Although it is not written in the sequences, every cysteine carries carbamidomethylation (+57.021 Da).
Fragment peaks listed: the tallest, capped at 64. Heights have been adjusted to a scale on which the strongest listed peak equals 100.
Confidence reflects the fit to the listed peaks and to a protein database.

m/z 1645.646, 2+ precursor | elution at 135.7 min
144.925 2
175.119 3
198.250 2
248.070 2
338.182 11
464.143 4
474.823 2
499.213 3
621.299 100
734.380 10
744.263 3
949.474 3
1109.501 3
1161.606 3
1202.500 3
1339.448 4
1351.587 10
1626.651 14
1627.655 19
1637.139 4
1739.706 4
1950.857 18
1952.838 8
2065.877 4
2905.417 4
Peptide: SCTDIDECEDNPNICDGGQCTNIPGEYR picked at isotope +1 (favoured, 75%); or SCTDIDECEDN(+0.98)PNICDGGQCTNIPGEYR (outside chance, 10%); or something unlisted (outside chance, 15%)
From protein: Fibrillin-1 (FBN1, P35555)
Location: 1235-1262
Organism: Homo sapiens
Neutral mass: 3289.277 Da (M+1 peak)
Explained peaks, taking the likeliest candidate: y1 +R at 175.12; y2 +Y at 338.18; y5 +PGE at 621.30; y6 +I at 734.38; y8 +TN at 949.47; y9 +C at 1109.50; y12 +GGQ at 1351.59; y14 +CD at 1626.65; y17 +PNI at 1950.86; b2 +SC at 248.07; b4 +TD at 464.14; b11 at 1339.45; y14 13C at 1627.66

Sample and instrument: The specimen is from Homo sapiens. Sample details: fraction: 05. Digestion was done with trypsin. Note that fragmentation was by HCD.